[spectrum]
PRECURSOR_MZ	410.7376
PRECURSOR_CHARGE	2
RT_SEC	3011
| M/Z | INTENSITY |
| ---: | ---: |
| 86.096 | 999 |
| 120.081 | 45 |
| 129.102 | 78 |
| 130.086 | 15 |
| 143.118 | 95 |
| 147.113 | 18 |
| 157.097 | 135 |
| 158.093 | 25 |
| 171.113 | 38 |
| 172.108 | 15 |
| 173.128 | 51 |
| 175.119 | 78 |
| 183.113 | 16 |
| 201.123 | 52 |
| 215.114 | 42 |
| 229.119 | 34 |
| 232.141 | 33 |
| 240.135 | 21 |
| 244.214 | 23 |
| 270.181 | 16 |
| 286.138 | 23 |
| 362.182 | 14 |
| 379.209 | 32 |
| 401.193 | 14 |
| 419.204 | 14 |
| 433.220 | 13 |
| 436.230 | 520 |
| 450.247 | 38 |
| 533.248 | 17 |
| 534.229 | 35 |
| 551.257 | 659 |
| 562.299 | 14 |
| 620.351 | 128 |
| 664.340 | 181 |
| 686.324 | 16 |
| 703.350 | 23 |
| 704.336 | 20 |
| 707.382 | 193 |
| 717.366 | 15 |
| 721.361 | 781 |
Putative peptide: LSGLFQR
Conf.: confident
Other possibilities: nothing close
Chemical formula: C37H61N11O10; Mass error: +0.4 ppm; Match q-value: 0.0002; Source protein: Ras guanine nucleotide exchange factor, putative (EHI_143100, C4MAJ3); Observed mass: 819.461 Da; Order not shown by the fragments: G3-L4, F5-Q6
Peak identities: 175.119: y1 | 450.247: y3 | 620.351: y5 | 707.382: y6 | 201.123: b2 | 158.093: y1-NH3 | 433.220: y3-NH3 | 183.113: b2-H2O | 240.135: b3-H2O | 173.128: a2 | 86.096: imm L/I | 120.081: imm F

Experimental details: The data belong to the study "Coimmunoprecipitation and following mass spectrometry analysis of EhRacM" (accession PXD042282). Sample source (organism): Entamoeba histolytica HM-1:IMSS. Sample details: strain: HM-1:IMSS; material: trophozoites; genotype: empty vector (pEhEx-HA mock); treatment: DSP crosslinking; medium: BIS medium; extract: anti-HA co-immunoprecipitation eluate. Digested with trypsin. MS instrument: Orbitrap Fusion Lumos.